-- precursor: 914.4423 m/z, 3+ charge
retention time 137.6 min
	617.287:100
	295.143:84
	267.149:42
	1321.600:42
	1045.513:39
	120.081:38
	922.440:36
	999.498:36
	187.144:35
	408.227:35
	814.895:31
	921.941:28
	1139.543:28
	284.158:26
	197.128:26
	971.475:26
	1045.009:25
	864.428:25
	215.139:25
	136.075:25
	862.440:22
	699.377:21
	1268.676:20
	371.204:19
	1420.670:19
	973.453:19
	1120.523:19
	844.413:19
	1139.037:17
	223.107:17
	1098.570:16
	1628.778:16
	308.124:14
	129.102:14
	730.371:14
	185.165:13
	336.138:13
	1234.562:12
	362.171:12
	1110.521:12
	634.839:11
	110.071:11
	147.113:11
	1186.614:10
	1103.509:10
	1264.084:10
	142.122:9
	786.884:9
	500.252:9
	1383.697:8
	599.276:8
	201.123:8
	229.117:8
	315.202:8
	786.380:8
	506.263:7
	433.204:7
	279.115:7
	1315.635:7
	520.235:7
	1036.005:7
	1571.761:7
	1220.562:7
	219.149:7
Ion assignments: y1 = 147.113, y3 = 371.204, y6 = 699.377, y7 = 862.440, y8 = 999.498, y8^2 = 500.252, y9 = 1098.570, y11 = 1268.676, y11^2 = 634.839, y12 = 1383.697, y14 = 1571.761, y14^2 = 786.380, y15 = 1628.778, y15^2 = 814.895, y16^2 = 864.428, y17^2 = 921.941, y18^2 = 971.475, y19^2 = 1045.009, y20^2 = 1110.521, y21^2 = 1139.037, y22^2 = 1220.562, y23^2 = 1264.084, b2 = 215.139, y1-H2O = 129.102, y19-H2O^2 = 1036.005, b2-H2O = 197.128, b3-H2O = 284.158, a2 = 187.144, IS internal = 201.123, MF internal = 279.115, SYG internal = 308.124, GMF internal = 336.138, FVD internal = 362.171, immonium H = 110.071, immonium F = 120.081, immonium Y = 136.075, y14^2 iso1 = 786.884, y17^2 iso1 = 922.440, y19^2 iso1 = 1045.513, y21^2 iso1 = 1139.543
Interpretation: ITSYGMFVDVGGMDGLVHYSQISHK - 99%
Elemental formula: C122H185N31O37S2
Explained intensity: 59%
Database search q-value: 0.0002
Precursor neutral mass: 2740.305 Da
Residues the ladder does not order: I1-T2, G12-M13, G15-L16, S20-I22, S23-H24

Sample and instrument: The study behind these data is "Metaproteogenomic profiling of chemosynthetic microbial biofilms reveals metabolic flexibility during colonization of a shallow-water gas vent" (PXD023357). Conditions of this sample: organism: microbial mat metagenome (Epsilon- and Gammaproteobacteria); material: filamentous microbial biofilm; setting: shallow-water marine gas vent, about 3 m depth; extract: total protein, Laemmli buffer and urea, in-gel trypsin digest; method: label-free nanoLC-MS/MS, C18, Q Exactive HF, data-dependent acquisition. The proteins had been digested by trypsin.